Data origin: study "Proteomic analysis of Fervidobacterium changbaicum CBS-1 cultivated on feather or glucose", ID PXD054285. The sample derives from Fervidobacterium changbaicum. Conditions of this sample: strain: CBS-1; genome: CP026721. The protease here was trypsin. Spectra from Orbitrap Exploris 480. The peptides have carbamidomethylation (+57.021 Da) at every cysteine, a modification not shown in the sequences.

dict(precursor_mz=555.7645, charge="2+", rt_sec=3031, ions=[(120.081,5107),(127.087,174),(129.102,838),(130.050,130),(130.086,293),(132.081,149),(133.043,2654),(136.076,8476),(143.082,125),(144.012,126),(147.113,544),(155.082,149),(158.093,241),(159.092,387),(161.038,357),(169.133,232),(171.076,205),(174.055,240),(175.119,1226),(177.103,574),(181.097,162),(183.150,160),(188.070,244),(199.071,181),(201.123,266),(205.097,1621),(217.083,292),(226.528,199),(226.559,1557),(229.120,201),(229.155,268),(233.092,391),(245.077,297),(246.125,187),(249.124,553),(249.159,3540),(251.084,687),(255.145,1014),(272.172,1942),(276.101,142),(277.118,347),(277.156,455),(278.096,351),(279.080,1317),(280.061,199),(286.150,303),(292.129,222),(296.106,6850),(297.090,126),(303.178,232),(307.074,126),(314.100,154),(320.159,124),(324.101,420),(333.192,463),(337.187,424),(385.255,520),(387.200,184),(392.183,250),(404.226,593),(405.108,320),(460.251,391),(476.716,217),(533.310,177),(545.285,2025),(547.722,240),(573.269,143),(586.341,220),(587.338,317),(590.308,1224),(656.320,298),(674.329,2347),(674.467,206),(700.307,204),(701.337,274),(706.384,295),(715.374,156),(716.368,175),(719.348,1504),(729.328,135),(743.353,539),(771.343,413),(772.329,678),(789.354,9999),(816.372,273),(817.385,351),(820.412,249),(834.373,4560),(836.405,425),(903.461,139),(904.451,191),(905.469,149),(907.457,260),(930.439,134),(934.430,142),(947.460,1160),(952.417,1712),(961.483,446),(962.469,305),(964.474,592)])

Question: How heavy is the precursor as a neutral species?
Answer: Multiplying (m/z − 1.00728) by 2 gives a neutral mass of 1109.514 Da.

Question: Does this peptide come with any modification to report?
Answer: None.

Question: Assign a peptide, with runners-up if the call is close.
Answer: YLDEWTQR, secure, 99%

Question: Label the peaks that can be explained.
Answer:
136.076	imm. Y
158.093	y1-NH3
159.092	imm. W
175.119	y1
249.159	a2
277.156	b2
286.150	y2-NH3
303.178	y2
387.200	y3-NH3
392.183	b3
404.226	y3
590.308	y4
701.337	y5-H2O
719.348	y5
816.372	y6-H2O
834.373	y6
930.439	y7-NH3
947.460	y7

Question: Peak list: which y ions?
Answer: y1, y2, y3, y4, y5, y6 and y7.

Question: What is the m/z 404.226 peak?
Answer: Identity of m/z 404.226: y3 - the last 3 residues (TQR), charge 1+.

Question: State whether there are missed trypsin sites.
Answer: None were missed.

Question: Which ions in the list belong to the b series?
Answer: b2 and b3.